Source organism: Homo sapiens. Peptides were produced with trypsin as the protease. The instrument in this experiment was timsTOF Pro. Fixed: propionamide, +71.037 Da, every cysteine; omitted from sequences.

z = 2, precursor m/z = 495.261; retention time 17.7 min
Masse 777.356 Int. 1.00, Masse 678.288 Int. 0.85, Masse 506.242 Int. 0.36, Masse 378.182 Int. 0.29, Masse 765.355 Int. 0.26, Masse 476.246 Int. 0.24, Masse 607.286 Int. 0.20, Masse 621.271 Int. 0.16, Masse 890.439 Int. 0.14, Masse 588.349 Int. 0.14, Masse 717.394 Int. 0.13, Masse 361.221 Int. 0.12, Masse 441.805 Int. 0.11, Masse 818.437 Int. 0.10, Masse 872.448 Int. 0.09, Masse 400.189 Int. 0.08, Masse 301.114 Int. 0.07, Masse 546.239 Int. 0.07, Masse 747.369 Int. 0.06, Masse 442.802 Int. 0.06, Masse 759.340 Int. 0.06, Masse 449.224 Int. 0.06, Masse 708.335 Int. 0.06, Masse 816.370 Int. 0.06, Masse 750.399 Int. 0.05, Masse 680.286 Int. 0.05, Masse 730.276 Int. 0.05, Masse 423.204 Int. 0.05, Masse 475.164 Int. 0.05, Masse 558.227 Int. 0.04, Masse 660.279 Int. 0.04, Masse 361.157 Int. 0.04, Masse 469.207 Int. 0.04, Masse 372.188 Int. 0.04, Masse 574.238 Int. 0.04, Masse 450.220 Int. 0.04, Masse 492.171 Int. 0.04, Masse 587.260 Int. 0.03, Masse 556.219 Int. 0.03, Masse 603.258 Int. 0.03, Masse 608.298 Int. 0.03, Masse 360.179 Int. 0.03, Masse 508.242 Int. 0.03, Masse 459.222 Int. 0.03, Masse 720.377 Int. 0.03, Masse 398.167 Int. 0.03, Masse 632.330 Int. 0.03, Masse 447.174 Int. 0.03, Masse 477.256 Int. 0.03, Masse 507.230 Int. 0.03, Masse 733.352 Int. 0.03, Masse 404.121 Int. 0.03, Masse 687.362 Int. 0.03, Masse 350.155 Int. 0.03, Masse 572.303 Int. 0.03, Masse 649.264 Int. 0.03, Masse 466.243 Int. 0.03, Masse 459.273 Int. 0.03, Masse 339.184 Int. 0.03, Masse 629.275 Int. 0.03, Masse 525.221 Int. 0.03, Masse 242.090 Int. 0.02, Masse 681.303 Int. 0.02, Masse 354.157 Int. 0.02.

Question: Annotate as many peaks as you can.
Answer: 378.182 (y3), 449.224 (y4), 506.242 (y5), 621.271 (y6), 678.288 (y7), 777.356 (y8), 890.439 (y9), 361.157 (y3-NH3), 603.258 (y6-H2O), 660.279 (y7-H2O), 759.340 (y8-H2O), 872.448 (y9-H2O), 301.114 (internal GDGA)

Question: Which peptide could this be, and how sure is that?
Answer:
1) VIVGDGACGK, almost certain, 99%

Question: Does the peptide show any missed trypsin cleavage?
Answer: None.

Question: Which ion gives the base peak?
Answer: The peak at m/z 777.356 comes from y8, that is, the last 8 residues (VGDGACGK), charge 1+.

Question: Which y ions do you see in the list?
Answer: y3, y4, y5, y6, y7, y8 and y9.